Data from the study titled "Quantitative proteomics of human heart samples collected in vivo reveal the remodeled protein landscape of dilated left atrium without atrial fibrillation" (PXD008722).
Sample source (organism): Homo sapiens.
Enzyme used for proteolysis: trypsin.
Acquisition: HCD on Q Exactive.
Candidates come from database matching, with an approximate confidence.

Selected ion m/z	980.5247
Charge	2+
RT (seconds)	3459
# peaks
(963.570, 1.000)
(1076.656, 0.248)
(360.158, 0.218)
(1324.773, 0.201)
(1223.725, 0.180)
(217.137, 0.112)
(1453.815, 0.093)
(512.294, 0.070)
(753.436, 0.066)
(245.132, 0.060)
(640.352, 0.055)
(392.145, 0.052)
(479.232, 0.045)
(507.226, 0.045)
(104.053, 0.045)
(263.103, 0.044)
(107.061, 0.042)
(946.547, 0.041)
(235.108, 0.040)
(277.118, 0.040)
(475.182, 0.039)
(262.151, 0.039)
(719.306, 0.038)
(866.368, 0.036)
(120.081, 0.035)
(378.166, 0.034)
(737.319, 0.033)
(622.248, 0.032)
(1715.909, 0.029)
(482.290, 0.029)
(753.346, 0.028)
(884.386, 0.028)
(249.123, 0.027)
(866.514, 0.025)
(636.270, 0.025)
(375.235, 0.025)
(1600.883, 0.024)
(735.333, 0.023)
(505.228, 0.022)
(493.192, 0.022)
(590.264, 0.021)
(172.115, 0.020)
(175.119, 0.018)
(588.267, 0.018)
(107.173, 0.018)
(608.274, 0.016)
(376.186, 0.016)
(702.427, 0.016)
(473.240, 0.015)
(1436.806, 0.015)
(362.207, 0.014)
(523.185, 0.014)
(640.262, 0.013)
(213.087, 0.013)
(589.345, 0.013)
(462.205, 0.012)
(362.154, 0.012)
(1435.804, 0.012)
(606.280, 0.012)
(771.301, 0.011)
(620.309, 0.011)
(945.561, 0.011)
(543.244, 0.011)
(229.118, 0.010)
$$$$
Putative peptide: MLDFETFLPILQHISR [0.99]
Formula: C91H142N22O24S | Bond coverage: 14 of 15 | Protein: Myosin light chain 4 (MYL4, P12829) | Position in protein: 110-125 | Protein's organism: Homo sapiens | Neutral mass: 1959.035 Da
Fragment assignments: y8 = 963.570; y9 = 1076.656; b3 = 360.158; y11 = 1324.773; y10 = 1223.725; a2 = 217.137; y12 = 1453.815; y4 = 512.294; y6 = 753.436; b2 = 245.132; y5 = 640.352; int DFE = 392.145; a4 = 479.232; b4 = 507.226; M immonium = 104.053; int DF = 263.103; y8-NH3 = 946.547; int DF-CO = 235.108; int FE = 277.118; y2 = 262.151; b6-H2O = 719.306; b7-H2O = 866.368; F immonium = 120.081; int FET = 378.166; b6 = 737.319; y14 = 1715.909; y8(2+) = 482.290; b7 = 884.386; int TF = 249.123; y7 = 866.514; b5 = 636.270; y3 = 375.235; y13 = 1600.883; int LDFE = 505.228; int DFET = 493.192; y1 = 175.119; a5 = 608.274; int LDF = 376.186; int PILQHI = 702.427; y12-H2O isotope = 1436.806; int TFL = 362.207; int PILQH = 589.345; y12-H2O = 1435.804; y8-H2O = 945.561; int LD = 229.118